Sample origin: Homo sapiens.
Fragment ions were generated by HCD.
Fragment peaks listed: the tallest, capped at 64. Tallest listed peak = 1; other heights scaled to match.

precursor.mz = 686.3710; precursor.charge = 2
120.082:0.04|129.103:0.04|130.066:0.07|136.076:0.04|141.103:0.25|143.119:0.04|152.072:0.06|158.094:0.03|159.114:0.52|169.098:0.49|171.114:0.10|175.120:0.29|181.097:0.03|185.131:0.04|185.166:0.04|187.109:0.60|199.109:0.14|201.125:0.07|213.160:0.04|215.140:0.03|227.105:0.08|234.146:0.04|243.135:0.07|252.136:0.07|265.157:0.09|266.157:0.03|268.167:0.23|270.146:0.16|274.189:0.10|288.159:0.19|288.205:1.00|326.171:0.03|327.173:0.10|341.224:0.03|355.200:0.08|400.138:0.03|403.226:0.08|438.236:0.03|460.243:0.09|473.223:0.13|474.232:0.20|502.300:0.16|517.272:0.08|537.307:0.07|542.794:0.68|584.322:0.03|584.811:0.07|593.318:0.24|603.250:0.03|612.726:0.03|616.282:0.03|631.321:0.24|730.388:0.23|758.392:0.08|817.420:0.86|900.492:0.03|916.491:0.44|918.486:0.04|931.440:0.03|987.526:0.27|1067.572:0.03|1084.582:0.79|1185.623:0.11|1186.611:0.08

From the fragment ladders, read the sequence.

Precursor record: m/z 686.3710 | charge 2+ | neutral mass 1370.727 Da.

Start at 19.018 (water plus a proton) and follow the y series from the C-terminus:
y1 175.120: +156.102 = R
y2 274.189: +99.069 = V
y4 517.272: +243.083 = tentatively D + Q, or E + N, or G + W, order unknown
y5 631.321: +114.049 = N
y6 730.388: +99.067 = V
y7 817.420: +87.032 = S
y8 916.491: +99.071 = V
y9 987.526: +71.035 = A
y10 1084.582: +97.056 = P
y11 1185.623: +101.041 = T
Delta mass, final y ion to intact peptide (MH+): 186.11 = tentatively S + V, order unknown

b-ion ladder, read starting at the N-terminus, from a single proton (1.007):
b2 187.109: +186.102 = tentatively S + V, order unknown
b3 288.159: +101.050 = T

Result: [186.102 Da]TPAVSVN[243.083 Da]VR, incomplete where a mass is shown.

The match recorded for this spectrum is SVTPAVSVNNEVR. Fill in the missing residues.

186.102 Da is SV, whose residues add up to 186.100.
243.083 Da is NE, whose residues add up to 243.086.
Whole peptide: calculated 1370.715 Da, measured 1370.727.

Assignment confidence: 99%
Fragment annotation: 817.420: y7, 1084.582: y10, 542.794: y10++, 187.109: b2, 159.114: a2, 169.098: b2-H2O, 916.491: y8, 175.120: y1, 987.526: y9, 593.318: y11++, 631.321: y5, 268.167: int(PAV), 730.388: y6, 288.159: b3, 270.146: b3-H2O, 199.109: int(TP), 1185.623: y11, 274.189: y2, 171.114: int(AV), 355.200: int(PAVS), 517.272: y4, 537.307: b6-H2O, 201.125: int(VT), 143.119: int(AV-CO), 438.236: b5-H2O, 158.094: y1-NH3, 181.097: int(TP-H2O)